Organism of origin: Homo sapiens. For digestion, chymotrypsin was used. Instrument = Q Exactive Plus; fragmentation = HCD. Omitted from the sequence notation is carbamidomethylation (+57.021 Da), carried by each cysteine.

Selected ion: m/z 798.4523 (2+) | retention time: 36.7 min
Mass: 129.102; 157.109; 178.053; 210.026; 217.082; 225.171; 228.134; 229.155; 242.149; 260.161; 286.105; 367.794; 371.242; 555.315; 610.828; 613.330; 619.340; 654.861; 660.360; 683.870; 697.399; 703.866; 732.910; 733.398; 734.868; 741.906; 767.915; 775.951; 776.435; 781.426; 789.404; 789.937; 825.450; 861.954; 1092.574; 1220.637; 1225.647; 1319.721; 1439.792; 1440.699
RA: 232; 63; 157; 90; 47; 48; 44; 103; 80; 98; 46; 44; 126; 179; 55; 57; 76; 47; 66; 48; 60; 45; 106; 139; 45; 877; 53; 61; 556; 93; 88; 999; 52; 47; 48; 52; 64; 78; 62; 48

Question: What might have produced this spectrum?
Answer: RITPTQQQRQVQL
Estimated probability: 99%

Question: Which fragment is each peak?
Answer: 789.937 -> precursor-NH3²⁺; 555.315 -> b9²⁺; 371.242 -> b3; 732.910 -> b12²⁺; 260.161 -> y2; 242.149 -> y2-H2O; 1319.721 -> b11-NH3; 619.340 -> b10²⁺; 660.360 -> b11-NH3²⁺; 1225.647 -> y10; 1439.792 -> y12; 697.399 -> b6; 613.330 -> y10²⁺; 610.828 -> b10-NH3²⁺; 825.450 -> b7; 1220.637 -> b10-NH3; 1092.574 -> b9-NH3; 654.861 -> y11-H2O²⁺; 228.134 -> internal-QV

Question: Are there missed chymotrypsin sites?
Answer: It has none.

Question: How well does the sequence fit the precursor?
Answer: The calculated m/z equals 798.4524; accordingly, the error equals -0.2 ppm.

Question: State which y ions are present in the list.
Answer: y2, y10 and y12.

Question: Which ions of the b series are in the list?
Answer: b3, b6, b7, b9, b10 and b12.